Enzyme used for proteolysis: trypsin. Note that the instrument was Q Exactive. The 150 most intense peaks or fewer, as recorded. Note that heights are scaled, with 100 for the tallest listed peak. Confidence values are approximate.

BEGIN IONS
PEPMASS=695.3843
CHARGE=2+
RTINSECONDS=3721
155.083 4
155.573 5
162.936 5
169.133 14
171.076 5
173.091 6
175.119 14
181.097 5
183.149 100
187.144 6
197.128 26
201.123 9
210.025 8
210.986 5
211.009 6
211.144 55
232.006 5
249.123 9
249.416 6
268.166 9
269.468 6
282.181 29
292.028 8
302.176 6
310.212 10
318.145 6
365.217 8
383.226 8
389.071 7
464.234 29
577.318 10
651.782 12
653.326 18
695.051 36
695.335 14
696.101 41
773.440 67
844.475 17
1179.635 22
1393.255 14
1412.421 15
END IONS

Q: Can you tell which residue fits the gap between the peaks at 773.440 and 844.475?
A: The step is 71.035; alanine (A) has residue mass 71.037 and matches it.

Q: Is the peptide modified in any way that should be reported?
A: No, there is none to report.

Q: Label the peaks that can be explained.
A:
  464.234 y4+
  577.318 y5+ +I
  773.440 y7+ +PV
  844.475 y8+ +A
  1179.635 y11+ +ATY
  211.144 b2+ +PL
  282.181 b3+ +A
  383.226 b4+ +T
  365.217 b4-H2O+
  183.149 a2+
  155.083 internal AT-H2O
  169.133 internal PV-CO
  173.091 internal AT
  197.128 internal PV
  201.123 internal IS
  268.166 internal APV
  310.212 internal PVI

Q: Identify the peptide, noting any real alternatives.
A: PLATYAPVISTEK (99%)